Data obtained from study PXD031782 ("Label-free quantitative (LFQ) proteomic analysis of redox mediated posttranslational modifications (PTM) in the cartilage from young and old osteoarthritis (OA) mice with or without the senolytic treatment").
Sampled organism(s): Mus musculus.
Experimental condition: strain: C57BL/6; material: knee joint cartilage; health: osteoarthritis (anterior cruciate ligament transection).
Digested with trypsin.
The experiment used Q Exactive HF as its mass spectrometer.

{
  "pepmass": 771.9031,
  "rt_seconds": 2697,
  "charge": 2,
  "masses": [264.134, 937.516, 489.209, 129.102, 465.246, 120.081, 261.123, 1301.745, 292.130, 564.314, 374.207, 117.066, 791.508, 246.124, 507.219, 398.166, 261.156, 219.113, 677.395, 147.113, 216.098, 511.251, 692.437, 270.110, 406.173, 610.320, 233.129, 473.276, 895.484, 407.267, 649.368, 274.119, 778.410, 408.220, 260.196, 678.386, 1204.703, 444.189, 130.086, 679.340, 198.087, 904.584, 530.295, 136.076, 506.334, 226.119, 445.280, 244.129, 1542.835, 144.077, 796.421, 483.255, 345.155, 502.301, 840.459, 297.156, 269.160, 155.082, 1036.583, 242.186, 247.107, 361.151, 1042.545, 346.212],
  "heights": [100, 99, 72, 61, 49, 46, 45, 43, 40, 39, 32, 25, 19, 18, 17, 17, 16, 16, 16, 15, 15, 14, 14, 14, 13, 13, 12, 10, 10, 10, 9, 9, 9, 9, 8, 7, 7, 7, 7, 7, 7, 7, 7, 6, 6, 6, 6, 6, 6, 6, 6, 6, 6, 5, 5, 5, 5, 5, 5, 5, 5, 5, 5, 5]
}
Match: (cam)-SFNTVPYIVGFNK - medium
Peaks accounted for: a1 at 117.066, immonium F at 120.081, y1-H2O at 129.102, y1-NH3 at 130.086, immonium Y at 136.076, y1 at 147.113, NT-H2O internal at 198.087, NT internal at 216.098, PY-CO internal at 233.129, y2-NH3 at 244.129, PY internal at 261.123, y2 at 261.156, a2 at 264.134, b2-H2O at 274.119, b2 at 292.130, PYI internal at 374.207, b3 at 406.173, y3 at 408.220, y4 at 465.246, VPYI internal at 473.276, b4-H2O at 489.209, b4 at 507.219, PYIVG internal at 530.295, y5 at 564.314, y6 at 677.395, y7 at 840.459, y8 at 937.516, y9 at 1036.583